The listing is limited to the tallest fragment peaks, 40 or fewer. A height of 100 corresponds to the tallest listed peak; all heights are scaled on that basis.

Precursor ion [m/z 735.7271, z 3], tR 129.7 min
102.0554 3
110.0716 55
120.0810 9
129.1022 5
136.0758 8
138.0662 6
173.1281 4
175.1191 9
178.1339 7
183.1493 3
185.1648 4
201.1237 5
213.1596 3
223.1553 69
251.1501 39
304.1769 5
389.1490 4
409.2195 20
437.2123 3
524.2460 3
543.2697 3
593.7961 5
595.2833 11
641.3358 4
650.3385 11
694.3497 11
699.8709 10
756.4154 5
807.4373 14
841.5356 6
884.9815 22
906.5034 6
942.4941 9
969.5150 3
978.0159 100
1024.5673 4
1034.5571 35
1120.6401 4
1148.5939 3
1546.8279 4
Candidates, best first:
1. HIADTYRVETLVLVADFSR (99%)
Modified residues: none | Calculated mass: 2204.1590 Da | Precursor mass error: +0.2 ppm | Share of listed intensity explained: 90% | Cleavages seen: 13 of 18 | From protein: Inactive hydroxysteroid dehydrogenase-like protein 1 (Hsdl1, Q8BTX9) | Residues: 110-128 | Measured neutral mass: 2204.159 Da | Order not shown by the fragments: T5-E9, F17-S18
Identified fragments:
102.0554 → immonium E
110.0716 → immonium H
120.0810 → immonium F
136.0758 → immonium Y
175.1191 → y1
185.1648 → internal-LV-CO
213.1596 → internal-LV
223.1553 → a2
251.1501 → b2
304.1769 → b3-H2O
409.2195 → y3
437.2123 → b4
524.2460 → y4
543.2697 → b9^2+
593.7961 → b10^2+
595.2833 → y5
641.3358 → b11-H2O^2+
650.3385 → b11^2+
694.3497 → y6
699.8709 → b12^2+
756.4154 → b13^2+
807.4373 → y7
884.9815 → y15^2+
906.5034 → y8
942.4941 → y16^2+
978.0159 → y17^2+
1034.5571 → y18^2+
1120.6401 → y10

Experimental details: Taxonomy: Mus musculus. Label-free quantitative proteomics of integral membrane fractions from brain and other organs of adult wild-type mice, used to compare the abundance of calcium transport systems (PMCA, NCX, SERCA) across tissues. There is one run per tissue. Proteolytic enzyme: trypsin.